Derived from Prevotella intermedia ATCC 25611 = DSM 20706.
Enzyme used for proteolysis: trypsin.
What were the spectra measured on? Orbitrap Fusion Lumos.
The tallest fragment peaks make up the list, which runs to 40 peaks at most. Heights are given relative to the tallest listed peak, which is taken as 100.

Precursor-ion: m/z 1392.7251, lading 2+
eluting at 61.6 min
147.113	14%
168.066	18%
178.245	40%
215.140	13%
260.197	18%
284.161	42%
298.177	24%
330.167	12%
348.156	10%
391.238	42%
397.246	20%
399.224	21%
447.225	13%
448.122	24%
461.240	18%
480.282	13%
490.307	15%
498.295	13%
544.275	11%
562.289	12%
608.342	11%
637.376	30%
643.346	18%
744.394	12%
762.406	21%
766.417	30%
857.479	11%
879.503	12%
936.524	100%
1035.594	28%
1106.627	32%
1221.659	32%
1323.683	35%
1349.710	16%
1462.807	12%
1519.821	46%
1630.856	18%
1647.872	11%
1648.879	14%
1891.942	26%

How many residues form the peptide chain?
Length: 25 residues.

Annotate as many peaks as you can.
{"y8+": 936.524, "y14+": 1519.821, "y3+": 391.238, "b3-H2O+": 284.161, "y11+": 1221.659, "y10+": 1106.627, "y5+": 637.376, "y6+": 766.417, "y9+": 1035.594, "y17+": 1891.942, "b7-H2O+": 762.406, "int(VGLE)": 399.224, "b4-H2O+": 397.246, "y15-NH3+": 1630.856, "y2+": 260.197, "y12+": 1349.710, "y4+": 490.307, "y1+": 147.113, "y15+ 13C": 1648.879, "b5-H2O+": 498.295, "int(TL)": 215.140, "int(GLEF)": 447.225, "y7+": 879.503, "int(TID)": 330.167, "y13+": 1462.807, "y15+": 1647.872}

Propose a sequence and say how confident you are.
VTTLTYTIDEQGLQDAVGLEFVMLK
Reliability: very high, 99%
Other possibilities: none found

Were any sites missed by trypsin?
Missed sites: 0.

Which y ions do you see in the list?
y1, y2, y3, y4, y5, y6, y7, y8, y9, y10, y11, y12, y13, y14, y15 and y17.

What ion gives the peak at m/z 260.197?
At m/z 260.197 the ion is y2+, which denotes the last 2 residues (LK), charge 1+.